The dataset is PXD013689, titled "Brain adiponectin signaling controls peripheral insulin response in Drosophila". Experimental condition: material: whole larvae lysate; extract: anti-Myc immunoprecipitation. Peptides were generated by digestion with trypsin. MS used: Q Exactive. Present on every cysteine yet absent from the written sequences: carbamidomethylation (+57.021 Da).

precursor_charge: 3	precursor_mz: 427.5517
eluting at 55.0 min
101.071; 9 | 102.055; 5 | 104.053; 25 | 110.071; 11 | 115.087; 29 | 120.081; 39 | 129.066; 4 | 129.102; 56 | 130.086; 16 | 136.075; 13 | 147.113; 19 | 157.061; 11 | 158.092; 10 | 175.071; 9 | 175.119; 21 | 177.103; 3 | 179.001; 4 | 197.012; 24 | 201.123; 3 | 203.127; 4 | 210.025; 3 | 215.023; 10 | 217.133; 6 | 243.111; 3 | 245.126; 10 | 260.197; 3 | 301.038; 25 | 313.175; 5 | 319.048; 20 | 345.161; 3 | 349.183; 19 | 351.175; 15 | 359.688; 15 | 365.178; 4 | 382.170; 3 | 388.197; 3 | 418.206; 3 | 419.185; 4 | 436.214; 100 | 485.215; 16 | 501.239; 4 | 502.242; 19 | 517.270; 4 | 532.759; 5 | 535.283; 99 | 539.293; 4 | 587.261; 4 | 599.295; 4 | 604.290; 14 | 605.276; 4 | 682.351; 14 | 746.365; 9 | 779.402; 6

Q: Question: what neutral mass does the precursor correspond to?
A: Subtract 1.00728 from the m/z and multiply the result by 3: 1279.633 Da.

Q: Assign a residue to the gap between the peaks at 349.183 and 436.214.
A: Here the gap is 87.031, a match for serine (S) with its residue mass of 87.032.

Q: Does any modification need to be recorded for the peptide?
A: The answer is no.

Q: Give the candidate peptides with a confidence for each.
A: MKQNPFVSSSR, 0.98

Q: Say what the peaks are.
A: 175.119 is y1; 349.183 is y3; 436.214 is y4; 535.283 is y5; 682.351 is y6; 779.402 is y7; 388.197 is b3; 502.242 is b4; 599.295 is b5; 746.365 is b6; 158.092 is y1-17; 245.126 is y2-17; 418.206 is y4-18; 419.185 is y4-17; 517.270 is y5-18; 485.215 is b4-17; 243.111 is b4-17^2+; 157.061 is internal SS-18; 175.071 is internal SS; 101.071 is immonium Q; 104.053 is immonium M; 120.081 is immonium F

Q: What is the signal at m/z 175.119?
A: That peak, m/z 175.119, is y1: the last residue (R), charge 1+.

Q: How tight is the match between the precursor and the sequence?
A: The error is -0.8 ppm, given a calculated m/z of 427.5520.